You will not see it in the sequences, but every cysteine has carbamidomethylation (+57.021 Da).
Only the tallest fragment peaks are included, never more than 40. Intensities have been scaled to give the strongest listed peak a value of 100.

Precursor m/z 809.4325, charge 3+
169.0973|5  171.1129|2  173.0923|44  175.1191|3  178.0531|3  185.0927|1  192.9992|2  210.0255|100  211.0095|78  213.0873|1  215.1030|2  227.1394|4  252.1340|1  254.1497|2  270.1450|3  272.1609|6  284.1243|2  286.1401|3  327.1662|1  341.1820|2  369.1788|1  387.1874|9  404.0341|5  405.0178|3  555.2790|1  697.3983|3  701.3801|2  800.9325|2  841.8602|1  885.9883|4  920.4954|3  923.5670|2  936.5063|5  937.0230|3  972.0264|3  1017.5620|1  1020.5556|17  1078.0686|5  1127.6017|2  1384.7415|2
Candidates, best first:
#1 TAVDPATGIAQPIRDAYGQVQVR [highly likely]
Modified residues: none
Formula: C105H172N32O34
Calculated mass: 2425.2714 Da
Precursor error: +1.8 ppm
Explained intensity: 36%
Backbone bonds with an ion: 10 of 22
Protein match: Major vault protein (LtaPh_3618500, A0A640KVT9)
Protein positions: 65-87
Observed mass: 2425.276 Da
Order taken from the database: T1-A2, G8-I9, A10-Q11, P12-D15, A16-V22
Identified fragments: 173.0923 is b2, 1020.5556 is y19++, 387.1874 is b4, 272.1609 is b3, 936.5063 is y17++, 1078.0686 is y20++, 885.9883 is y16++, 175.1191 is y1, 270.1450 is internal PAT, 286.1401 is internal AVD, 920.4954 is y8, 972.0264 is y18++, 284.1243 is internal DPA, 800.9325 is y14++, 1384.7415 is y12-NH3, 1127.6017 is y21++, 254.1497 is b3-H2O, 701.3801 is y12++, 327.1662 is internal PATG, 555.2790 is b6, 369.1788 is b4-H2O, 252.1340 is internal PAT-H2O

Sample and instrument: Species in the dataset: Leishmania tarentolae and Trypanosoma cruzi cruzi. Proteins were subjected to digestion with trypsin. For these measurements the instrument was Q Exactive and fragmentation was done by HCD.